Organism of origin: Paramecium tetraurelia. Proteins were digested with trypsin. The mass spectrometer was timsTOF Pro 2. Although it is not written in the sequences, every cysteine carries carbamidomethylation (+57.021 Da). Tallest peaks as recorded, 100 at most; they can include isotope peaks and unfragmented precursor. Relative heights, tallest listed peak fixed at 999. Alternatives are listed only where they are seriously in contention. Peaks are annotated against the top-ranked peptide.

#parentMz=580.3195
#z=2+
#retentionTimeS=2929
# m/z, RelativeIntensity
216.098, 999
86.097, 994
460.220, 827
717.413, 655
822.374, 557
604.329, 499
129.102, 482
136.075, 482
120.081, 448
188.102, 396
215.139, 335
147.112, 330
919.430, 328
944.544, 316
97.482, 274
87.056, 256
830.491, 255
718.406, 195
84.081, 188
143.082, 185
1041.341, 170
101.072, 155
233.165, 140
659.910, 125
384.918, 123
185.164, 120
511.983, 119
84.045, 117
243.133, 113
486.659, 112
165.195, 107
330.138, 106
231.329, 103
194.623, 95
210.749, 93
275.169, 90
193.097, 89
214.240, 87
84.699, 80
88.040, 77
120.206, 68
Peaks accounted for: {"216.10": "b2", "86.10": "imm L/I", "717.41": "y6", "604.33": "y5", "129.10": "y1-H2O", "188.10": "a2", "215.14": "int. EL-CO", "147.11": "y1", "944.54": "y8", "87.06": "a1", "830.49": "y7", "84.08": "imm K-NH3", "101.07": "imm Q", "84.05": "imm E-H2O", "243.13": "int. EL", "330.14": "b3", "275.17": "y2"}
Likeliest peptide: NTNILSELQK
Confidence: very strong, 99%
Also possible: n/a
Modified residues: none
Molecular formula: C49H86N14O18
Calculated mass: 1158.6245 Da
Species: Paramecium tetraurelia
Observed mass: 1158.624 Da